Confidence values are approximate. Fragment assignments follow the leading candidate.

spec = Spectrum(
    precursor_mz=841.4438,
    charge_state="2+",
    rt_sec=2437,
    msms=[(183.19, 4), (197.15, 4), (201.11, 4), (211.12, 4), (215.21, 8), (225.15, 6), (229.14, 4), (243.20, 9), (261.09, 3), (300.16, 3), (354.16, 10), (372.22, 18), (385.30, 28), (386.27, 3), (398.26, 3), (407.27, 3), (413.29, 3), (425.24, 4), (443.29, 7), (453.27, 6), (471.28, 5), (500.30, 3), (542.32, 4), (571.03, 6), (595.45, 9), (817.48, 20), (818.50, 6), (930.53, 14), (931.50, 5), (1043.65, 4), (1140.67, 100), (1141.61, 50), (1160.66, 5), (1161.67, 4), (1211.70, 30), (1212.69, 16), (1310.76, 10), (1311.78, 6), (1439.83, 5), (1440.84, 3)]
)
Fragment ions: 385.30 y3; 500.30 y4; 817.48 y7; 930.53 y8; 1043.65 y9; 1140.67 y10; 571.03 y10++; 1211.70 y11; 1310.76 y12; 1439.83 y13; 243.20 b2; 372.22 b3; 471.28 b4; 542.32 b5; 225.15 b2-H2O; 354.16 b3-H2O; 453.27 b4-H2O; 215.21 a2; 443.29 a4; 386.27 y3 M+1; 818.50 y7 M+1; 931.50 y8 M+1; 1141.61 y10 M+1; 1212.69 y11 M+1; 1311.78 y12 M+1; 1440.84 y13 M+1
Shortlist:
- ELEVAPIIGMEDPLR (firm)
Modifications: none | Intensity explained: 87% | Backbone bonds with an ion: 9 of 14

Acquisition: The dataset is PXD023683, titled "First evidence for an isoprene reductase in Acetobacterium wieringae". The digesting enzyme was trypsin. Instrument: Orbitrap Fusion Lumos, HCD. Fragment masses are of low resolution, good to about 0.5 m/z.